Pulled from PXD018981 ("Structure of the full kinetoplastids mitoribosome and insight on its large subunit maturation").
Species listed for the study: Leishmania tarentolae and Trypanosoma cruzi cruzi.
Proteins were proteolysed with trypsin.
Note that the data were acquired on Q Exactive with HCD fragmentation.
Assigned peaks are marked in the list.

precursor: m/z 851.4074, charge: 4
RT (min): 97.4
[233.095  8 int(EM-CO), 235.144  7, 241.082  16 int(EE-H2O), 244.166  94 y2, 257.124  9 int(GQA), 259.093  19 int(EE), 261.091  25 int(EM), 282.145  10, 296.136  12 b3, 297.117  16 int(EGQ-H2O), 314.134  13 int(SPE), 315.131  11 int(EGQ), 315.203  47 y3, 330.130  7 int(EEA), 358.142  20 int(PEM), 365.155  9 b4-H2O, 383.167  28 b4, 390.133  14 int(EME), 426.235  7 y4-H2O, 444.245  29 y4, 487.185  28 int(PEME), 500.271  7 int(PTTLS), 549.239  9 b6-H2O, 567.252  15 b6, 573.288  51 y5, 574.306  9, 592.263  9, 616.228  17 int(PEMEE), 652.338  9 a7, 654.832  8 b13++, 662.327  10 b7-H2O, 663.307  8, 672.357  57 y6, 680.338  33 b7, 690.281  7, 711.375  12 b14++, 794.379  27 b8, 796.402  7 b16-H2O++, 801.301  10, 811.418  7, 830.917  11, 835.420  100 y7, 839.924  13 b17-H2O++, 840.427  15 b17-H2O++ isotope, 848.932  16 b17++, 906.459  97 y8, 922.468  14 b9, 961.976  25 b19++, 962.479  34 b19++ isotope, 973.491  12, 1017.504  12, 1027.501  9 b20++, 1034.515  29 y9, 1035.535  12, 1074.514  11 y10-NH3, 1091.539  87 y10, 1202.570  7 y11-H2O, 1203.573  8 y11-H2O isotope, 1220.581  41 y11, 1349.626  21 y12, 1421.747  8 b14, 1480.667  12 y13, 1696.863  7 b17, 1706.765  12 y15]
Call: HASSPSINKSPTTLSTSPEMEEGQAYVEEAPK (almost certain, 99%)
PTMs: none; Cleavages seen: 21 of 31; Protein: Uncharacterized protein (LtaPh_2808600, A0A640KKI8); Organism: Leishmania tarentolae; Neutral mass: 3401.600 Da; Order not fixed by the main ion series: H1-S3, P5-S6, S10-T13, S15-S17, P18-E19, P31-K32